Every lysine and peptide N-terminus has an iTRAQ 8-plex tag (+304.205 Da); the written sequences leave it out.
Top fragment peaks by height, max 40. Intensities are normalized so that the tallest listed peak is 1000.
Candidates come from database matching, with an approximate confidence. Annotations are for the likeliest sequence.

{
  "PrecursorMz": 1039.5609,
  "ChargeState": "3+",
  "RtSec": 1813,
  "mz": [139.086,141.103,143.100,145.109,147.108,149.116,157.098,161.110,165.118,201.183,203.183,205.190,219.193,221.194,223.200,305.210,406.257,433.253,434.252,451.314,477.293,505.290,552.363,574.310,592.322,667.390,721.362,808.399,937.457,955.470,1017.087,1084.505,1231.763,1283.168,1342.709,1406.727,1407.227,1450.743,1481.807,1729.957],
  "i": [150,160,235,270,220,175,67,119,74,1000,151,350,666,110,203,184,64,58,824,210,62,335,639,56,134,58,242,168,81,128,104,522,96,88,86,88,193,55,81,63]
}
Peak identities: [(305.210, "cleaved tag"), (406.257, "a1"), (434.252, "b1"), (451.314, "y1"), (477.293, "a2"), (505.290, "b2"), (552.363, "y2"), (574.310, "b3-H2O"), (592.322, "b3"), (667.390, "y3"), (721.362, "b4"), (808.399, "b5"), (937.457, "b6-H2O"), (955.470, "b6"), (1017.087, "y16²⁺"), (1084.505, "b7"), (1231.763, "y9"), (1283.168, "b21²⁺")]
Peptide call: EASESFEPGSIQYRPIGIALDTK
Match confidence: confident
PTMs: only the fixed ones; Elemental formula: C125[13C]14H222N34[15N]2O44; Theoretical neutral mass: 3115.6651 Da; Mass error: -1.4 ppm; Matched intensity: 47%; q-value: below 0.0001; Neutral mass: 3115.661 Da; Order not shown by the fragments: P8-R14, P15-L20

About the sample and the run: Sample organism: Acanthochromis polyacanthus. Recorded for this sample: material: whole brain; time: juvenile, 5 weeks old; extract: protein, tryptic peptides, SCX fractionated; mixed channels: control and elevated CO2 (short-term, long-term, inter-generational) for sensitive and tolerant parental phenotypes. Proteins were digested with trypsin. MS instrument: Q Exactive HF.